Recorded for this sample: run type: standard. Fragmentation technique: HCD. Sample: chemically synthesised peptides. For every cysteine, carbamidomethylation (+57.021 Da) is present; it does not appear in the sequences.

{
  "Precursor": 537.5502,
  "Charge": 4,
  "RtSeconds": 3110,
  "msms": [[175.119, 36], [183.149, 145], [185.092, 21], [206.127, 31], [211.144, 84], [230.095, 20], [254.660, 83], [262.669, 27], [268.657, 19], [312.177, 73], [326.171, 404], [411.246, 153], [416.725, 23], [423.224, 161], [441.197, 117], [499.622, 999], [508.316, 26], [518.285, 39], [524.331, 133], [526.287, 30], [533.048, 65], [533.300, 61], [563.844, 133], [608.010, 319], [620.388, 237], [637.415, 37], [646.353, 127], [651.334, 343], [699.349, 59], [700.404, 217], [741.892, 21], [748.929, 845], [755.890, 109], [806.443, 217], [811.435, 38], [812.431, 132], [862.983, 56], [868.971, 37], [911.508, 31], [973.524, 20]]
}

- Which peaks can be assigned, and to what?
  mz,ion
499.622,y12³⁺
748.929,y12²⁺
326.171,b3
651.334,b6
608.010,y15³⁺
620.388,y10²⁺
700.404,y11²⁺
806.443,y13²⁺
423.224,b4
411.246,y3
183.149,a2
524.331,y4
563.844,y9²⁺
812.431,b14²⁺
646.353,y16³⁺
441.197,DPLD internal
755.890,b13²⁺
211.144,b2
312.177,y2
533.048,precursor-H2O⁴⁺
533.300,precursor-H2O⁴⁺ M+1
699.349,b12²⁺
862.983,y14²⁺
637.415,y5
868.971,b15²⁺
175.119,y1
206.127,y3²⁺
911.508,y15²⁺
262.669,y4²⁺

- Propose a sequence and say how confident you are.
  * PLDPLDPCLYRGLLLVHR	0.99

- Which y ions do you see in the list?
  y1, y2, y3, y4, y5, y9, y10, y11, y12, y13, y14, y15 and y16.

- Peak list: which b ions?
  b2, b3, b4, b6, b12, b13, b14 and b15.

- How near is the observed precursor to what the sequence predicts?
  Calc. m/z 537.5503, error -0.2 ppm.